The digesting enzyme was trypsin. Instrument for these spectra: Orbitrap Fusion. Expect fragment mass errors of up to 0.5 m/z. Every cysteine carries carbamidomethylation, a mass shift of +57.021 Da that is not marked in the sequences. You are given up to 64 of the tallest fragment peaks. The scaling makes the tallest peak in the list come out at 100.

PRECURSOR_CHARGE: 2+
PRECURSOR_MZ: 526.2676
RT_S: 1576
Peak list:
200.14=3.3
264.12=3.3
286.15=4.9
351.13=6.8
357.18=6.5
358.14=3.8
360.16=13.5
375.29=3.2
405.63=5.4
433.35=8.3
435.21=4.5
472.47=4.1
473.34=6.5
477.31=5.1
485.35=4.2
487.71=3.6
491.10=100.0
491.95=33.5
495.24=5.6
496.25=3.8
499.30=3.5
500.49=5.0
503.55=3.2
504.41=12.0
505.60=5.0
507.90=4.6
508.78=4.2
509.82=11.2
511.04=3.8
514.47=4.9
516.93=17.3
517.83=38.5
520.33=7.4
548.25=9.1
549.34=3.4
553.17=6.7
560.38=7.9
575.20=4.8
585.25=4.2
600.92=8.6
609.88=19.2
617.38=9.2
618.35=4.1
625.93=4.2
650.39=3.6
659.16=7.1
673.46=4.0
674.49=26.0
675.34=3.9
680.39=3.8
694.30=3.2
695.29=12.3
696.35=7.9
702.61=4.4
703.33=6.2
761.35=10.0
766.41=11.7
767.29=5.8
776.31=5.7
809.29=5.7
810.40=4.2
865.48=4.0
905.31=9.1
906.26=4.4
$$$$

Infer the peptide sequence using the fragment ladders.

From precursor m/z 526.2676 and charge 2+, the neutral mass comes to 1050.521 Da.

For the y series, read from the C-terminus and start from water plus a proton (19.018):
y 477.31: +458.29 = an open gap
y 548.25: +70.94 = A
y 695.29: +147.04 = F
y 766.41: +71.12 = A
y 865.48: +99.07 = V
Remainder from the last y ion to MH+: 186.05 = a mass that would fit W, or A + D, or E + G, or S + V

From the N-terminus, the b series, with one proton (1.007) as its origin:
b 286.15: +285.14 = a mass that would fit E + R, or V + W
b 357.18: +71.03 = A
b 575.20: +218.02 = a mass that would fit A + F, or A + M(+15.99), or M + S
b 703.33: +128.13 = K/Q
b 905.31: +201.98 = a mass that would fit A + M, or D + S, or T + T
MH+ less water exceeds the last b ion by 128.21, corresponding to K/Q

Together the steps give [186.05]VAFA(K/Q)[201.98](K/Q), with each open stretch written as its mass.

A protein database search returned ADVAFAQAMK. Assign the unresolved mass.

186.05: AD, 186.064 by calculation
201.98: AM, 202.078 by calculation
Calculated mass 1050.517 Da; observed 1050.521 Da.

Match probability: 0.99
Annotated peaks:
b3: 286.15
b4: 357.18
y8^2+: 433.35
y4: 477.31
y9^2+: 491.10
y5: 548.25
y5 isotope: 549.34
b6: 575.20
y6: 695.29
b7: 703.33
y7: 766.41
y7 isotope: 767.29
y8: 865.48
b9: 905.31
b9 isotope: 906.26